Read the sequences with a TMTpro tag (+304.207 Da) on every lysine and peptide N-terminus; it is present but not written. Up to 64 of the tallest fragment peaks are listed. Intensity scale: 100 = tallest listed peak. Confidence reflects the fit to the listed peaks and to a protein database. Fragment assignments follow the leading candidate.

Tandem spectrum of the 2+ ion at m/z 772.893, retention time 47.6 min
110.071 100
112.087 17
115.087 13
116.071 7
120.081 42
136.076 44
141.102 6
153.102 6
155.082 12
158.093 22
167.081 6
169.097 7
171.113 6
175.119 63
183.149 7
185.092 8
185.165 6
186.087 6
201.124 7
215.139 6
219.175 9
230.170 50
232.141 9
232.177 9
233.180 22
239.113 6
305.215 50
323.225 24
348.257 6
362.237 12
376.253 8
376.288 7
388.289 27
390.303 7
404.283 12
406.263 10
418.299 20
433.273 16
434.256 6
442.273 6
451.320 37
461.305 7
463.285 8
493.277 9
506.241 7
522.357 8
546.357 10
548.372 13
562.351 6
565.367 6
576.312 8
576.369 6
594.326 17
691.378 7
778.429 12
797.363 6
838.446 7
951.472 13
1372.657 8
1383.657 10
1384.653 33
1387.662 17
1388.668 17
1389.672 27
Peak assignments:
- y1, 175.119
- y2, 232.141
- y6, 576.312
- y9, 951.472
- b1, 362.237
- b2, 493.277
- b3, 594.326
- b4, 691.378
- b5, 838.446
- y1-17, 158.093
- immonium R-17, 112.087
- immonium F, 120.081
- cleaved tag, 305.215
Leading candidate: GMTPFMSAVSGR
Assignment confidence: firm
Modified residues: only the fixed ones | Formula: C60[13C]7H110N16[15N]2O19S2 | Theoretical neutral mass: 1543.7812 Da | Intensity explained: 27% | Bond coverage: 8 of 11 | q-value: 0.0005 | Source protein: E3 ubiquitin-protein ligase UBR5 (UBR5, O95071) | Taxon: Homo sapiens | Precursor neutral mass: 1543.771 Da | Order taken from the database: S7-S10

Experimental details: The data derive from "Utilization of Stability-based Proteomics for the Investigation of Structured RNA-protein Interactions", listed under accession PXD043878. Organism: Homo sapiens. Recorded for this sample: strain: LNCaP; material: nuclear lysate. Digest: trypsin. Fragment spectra were generated by HCD and measured on Orbitrap Exploris 480.